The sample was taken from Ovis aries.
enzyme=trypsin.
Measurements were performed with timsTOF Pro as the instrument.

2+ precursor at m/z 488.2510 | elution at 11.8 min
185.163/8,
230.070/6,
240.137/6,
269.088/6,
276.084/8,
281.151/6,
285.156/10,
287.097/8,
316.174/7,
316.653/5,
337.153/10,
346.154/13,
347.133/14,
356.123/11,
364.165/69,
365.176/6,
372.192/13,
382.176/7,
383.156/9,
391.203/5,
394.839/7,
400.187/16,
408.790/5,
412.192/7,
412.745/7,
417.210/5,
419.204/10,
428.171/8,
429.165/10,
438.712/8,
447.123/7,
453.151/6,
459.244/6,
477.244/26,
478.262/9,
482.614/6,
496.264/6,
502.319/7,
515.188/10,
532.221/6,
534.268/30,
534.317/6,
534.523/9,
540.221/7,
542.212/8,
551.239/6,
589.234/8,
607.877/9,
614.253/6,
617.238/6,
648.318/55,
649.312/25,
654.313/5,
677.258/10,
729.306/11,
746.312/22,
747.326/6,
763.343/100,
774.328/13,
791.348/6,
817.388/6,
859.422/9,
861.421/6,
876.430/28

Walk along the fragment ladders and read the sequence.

Taking the precursor at m/z 488.2510 with its charge of 2+, we get a neutral mass of 974.487 Da.

y series, C-terminal end first, starting from the mass of water plus a proton (19.018):
y? 364.165: +345.147 = a stretch that the mass alone does not identify
y? 477.244: +113.079 = L/I
y? 534.268: +57.024 = G
y? 648.318: +114.050 = N
y? 763.343: +115.025 = D
y? 876.430: +113.087 = L/I
Mass difference, last y ion to MH+: 99.06 = V

Partial sequence: VLDNGL(345.147 Da). L stands for leucine or isoleucine, which have the same mass.

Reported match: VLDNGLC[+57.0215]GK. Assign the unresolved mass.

- C[+57.0215]GK: calculated 345.147, observed 345.147
The peptide's calculated mass is 974.486 Da.

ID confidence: near certain, 99%
Annotation:
  185.163 a2
  285.156 int(NGL)
  287.097 int(DNG)
  346.154 y3-H2O
  347.133 y3-NH3
  364.165 y3
  382.176 y7²⁺
  400.187 int(LDNG)
  438.712 y8²⁺
  477.244 y4
  534.268 y5
  648.318 y6
  746.312 y7-NH3
  763.343 y7
  876.430 y8